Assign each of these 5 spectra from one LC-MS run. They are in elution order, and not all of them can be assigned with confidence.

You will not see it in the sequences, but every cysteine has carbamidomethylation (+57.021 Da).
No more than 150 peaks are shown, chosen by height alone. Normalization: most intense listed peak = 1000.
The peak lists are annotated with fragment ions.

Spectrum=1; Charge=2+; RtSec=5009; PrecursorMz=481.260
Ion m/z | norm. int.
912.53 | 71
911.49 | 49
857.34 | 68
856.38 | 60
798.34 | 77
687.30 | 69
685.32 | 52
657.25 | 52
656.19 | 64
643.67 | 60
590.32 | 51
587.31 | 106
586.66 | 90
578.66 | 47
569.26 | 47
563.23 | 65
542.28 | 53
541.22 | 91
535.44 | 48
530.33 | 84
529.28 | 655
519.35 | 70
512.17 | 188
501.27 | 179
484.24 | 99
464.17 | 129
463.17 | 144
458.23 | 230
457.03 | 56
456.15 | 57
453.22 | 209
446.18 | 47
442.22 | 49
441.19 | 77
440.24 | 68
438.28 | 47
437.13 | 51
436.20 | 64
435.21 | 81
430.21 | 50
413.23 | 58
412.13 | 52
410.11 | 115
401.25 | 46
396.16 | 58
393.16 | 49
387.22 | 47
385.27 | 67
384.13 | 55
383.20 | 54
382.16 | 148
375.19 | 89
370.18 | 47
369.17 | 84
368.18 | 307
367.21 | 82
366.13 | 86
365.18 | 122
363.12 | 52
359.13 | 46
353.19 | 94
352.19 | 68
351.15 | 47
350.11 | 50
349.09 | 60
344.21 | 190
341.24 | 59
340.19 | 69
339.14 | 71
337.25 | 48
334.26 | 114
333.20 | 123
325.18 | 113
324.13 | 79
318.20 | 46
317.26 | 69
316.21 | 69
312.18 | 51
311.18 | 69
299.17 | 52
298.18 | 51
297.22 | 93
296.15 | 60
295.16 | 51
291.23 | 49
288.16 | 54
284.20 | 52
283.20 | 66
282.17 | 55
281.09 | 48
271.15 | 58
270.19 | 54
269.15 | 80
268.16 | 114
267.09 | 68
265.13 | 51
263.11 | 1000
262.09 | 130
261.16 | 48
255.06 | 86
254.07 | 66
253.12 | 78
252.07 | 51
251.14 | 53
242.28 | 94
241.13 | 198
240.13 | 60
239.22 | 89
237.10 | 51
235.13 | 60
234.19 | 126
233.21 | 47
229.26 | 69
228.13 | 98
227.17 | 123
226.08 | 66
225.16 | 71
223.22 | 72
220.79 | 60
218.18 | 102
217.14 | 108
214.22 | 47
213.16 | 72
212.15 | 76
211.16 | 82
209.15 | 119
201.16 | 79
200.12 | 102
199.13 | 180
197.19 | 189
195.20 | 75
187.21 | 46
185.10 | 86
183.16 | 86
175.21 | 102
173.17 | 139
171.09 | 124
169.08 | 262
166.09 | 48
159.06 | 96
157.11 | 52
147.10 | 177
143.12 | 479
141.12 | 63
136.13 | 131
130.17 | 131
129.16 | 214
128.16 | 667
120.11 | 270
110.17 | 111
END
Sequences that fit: no confident match

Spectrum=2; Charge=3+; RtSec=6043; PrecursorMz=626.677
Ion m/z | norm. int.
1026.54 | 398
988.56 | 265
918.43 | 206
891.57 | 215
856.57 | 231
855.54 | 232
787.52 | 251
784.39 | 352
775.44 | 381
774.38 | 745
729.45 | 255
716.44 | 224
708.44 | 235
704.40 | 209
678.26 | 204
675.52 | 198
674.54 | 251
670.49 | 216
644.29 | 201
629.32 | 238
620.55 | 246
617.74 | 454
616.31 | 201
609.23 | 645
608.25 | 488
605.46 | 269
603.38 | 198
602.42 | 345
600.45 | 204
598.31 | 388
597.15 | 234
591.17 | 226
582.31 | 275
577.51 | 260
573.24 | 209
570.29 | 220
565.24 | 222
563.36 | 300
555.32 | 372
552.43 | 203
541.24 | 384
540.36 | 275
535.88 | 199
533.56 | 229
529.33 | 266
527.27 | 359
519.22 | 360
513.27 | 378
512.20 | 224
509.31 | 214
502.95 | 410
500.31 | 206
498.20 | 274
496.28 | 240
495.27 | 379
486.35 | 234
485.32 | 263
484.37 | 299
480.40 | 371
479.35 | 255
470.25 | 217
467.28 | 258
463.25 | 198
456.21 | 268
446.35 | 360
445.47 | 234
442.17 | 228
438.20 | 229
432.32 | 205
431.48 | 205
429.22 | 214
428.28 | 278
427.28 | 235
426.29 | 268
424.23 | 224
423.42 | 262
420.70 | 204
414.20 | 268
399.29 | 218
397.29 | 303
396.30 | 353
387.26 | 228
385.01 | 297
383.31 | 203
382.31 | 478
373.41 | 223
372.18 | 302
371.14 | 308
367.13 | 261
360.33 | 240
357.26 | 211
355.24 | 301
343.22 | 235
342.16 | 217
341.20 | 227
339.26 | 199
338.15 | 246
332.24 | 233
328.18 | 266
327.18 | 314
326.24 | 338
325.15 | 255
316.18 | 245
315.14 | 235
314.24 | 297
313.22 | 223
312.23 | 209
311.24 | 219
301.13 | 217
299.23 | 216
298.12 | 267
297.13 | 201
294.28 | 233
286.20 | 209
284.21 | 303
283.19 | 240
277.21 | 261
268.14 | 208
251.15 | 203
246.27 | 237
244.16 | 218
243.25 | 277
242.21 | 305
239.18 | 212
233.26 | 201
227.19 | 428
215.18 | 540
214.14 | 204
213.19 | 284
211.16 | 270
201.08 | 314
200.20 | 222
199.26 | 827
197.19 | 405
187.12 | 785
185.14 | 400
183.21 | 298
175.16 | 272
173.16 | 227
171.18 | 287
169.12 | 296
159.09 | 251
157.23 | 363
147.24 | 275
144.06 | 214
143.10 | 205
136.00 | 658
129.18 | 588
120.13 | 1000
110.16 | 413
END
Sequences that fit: unidentified

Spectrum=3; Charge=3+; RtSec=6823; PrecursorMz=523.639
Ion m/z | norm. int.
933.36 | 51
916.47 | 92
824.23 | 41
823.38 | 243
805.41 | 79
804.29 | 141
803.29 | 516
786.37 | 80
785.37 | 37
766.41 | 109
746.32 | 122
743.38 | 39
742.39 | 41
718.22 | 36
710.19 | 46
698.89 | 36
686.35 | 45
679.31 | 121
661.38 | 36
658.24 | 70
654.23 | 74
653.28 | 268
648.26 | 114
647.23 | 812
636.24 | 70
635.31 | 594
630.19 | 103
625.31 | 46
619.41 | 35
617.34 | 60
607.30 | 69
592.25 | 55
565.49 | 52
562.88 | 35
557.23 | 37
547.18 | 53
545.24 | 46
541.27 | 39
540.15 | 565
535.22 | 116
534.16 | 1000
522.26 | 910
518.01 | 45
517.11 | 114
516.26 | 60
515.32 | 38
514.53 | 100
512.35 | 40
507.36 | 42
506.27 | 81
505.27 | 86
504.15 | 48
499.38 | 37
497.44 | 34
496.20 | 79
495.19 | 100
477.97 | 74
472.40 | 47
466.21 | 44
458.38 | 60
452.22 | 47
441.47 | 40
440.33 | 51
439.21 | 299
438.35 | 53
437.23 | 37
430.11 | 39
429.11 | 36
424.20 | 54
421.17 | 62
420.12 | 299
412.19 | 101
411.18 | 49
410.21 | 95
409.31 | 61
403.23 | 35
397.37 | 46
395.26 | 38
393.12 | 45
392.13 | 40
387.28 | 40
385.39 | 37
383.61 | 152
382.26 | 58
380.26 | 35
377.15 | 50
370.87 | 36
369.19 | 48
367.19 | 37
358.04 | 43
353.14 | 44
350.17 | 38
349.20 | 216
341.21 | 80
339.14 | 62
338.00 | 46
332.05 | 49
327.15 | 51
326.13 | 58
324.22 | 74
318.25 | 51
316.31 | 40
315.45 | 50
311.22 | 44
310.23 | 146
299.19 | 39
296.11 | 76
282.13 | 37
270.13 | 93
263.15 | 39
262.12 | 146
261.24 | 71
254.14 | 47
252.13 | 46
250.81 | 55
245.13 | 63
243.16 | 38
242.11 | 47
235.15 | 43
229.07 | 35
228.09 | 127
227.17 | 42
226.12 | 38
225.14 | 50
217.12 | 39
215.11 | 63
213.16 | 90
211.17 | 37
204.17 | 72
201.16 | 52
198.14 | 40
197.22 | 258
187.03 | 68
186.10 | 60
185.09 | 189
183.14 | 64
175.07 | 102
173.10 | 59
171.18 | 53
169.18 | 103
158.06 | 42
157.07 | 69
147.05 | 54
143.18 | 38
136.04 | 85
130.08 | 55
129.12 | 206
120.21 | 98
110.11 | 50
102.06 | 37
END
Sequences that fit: none found

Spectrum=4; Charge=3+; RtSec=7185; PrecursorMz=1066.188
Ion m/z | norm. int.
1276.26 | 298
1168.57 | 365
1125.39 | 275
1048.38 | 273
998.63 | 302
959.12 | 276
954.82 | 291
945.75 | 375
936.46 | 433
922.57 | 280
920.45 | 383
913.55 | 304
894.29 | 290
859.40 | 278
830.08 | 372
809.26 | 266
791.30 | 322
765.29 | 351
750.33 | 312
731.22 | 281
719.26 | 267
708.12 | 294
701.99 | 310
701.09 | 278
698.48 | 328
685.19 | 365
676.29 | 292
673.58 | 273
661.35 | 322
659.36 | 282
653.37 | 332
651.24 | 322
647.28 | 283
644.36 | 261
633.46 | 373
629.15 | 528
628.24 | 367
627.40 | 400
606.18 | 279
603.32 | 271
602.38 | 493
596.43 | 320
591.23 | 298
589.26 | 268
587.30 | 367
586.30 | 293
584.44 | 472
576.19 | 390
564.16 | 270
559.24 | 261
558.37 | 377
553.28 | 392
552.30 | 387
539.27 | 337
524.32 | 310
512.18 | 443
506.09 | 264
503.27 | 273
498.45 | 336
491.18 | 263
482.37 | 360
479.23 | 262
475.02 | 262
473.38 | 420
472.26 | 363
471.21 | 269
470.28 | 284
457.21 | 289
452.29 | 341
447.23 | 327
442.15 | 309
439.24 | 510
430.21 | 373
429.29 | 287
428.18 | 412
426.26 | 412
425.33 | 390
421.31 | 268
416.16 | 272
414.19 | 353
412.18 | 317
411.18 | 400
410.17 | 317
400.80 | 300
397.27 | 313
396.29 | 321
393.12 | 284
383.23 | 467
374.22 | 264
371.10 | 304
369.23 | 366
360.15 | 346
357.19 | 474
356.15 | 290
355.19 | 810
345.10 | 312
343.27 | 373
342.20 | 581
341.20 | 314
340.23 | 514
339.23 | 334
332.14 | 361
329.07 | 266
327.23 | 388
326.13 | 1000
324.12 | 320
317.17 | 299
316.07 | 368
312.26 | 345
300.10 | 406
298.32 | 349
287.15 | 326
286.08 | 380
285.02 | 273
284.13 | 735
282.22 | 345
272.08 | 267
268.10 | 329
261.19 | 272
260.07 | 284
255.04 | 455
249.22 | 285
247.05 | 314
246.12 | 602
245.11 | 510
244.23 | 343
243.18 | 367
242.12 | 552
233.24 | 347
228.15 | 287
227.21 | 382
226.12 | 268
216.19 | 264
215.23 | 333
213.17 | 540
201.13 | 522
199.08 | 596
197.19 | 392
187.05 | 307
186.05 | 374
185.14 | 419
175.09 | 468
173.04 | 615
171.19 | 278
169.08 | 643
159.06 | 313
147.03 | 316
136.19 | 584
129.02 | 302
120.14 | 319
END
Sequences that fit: unassigned

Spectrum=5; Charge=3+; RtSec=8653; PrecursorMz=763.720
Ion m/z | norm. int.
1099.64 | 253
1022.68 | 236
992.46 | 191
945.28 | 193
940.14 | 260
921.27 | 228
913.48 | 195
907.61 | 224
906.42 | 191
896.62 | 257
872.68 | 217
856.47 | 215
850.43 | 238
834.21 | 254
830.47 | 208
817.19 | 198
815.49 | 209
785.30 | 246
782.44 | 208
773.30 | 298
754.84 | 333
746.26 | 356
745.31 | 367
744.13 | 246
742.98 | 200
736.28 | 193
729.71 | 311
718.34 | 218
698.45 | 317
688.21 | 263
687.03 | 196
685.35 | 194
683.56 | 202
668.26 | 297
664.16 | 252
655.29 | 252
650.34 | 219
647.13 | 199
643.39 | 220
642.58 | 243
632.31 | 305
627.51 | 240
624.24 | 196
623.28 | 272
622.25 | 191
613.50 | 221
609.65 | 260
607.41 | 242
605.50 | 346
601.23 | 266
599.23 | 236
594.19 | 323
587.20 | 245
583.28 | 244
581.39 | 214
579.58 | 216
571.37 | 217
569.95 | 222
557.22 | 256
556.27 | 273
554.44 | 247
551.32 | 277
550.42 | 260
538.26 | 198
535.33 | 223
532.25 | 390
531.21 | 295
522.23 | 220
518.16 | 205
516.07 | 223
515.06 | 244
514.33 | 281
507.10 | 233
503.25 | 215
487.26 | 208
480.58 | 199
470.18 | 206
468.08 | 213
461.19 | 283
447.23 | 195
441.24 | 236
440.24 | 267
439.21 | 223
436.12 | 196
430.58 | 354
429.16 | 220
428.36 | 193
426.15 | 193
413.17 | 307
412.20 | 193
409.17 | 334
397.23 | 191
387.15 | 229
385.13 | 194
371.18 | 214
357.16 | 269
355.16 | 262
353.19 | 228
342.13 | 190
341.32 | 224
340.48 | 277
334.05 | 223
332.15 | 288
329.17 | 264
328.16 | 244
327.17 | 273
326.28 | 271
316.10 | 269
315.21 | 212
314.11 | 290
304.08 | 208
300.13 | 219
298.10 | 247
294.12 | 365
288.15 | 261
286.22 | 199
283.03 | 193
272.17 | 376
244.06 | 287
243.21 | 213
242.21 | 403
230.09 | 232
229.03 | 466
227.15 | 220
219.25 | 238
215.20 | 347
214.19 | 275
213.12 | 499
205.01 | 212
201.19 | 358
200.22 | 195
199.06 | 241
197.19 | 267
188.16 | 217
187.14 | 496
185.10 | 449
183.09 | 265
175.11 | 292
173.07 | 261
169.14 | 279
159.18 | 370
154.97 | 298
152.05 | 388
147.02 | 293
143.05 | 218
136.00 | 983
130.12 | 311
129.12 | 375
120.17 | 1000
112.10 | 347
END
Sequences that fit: unknown

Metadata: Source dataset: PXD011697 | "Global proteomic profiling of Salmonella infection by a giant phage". Organism of origin: Salmonella phage SPN3US. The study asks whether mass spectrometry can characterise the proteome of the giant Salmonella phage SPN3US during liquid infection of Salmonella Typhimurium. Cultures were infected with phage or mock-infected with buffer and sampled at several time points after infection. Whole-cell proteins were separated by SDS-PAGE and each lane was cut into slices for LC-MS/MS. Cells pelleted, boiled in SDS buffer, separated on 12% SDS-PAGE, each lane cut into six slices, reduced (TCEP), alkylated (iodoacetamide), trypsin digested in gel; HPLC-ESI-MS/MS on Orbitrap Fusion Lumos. Sample details: material: cells; medium: M9CA medium with glucose. Digest: trypsin. What were the spectra measured on? Orbitrap Fusion Lumos. MS2 resolution: low (0.5 m/z tolerance).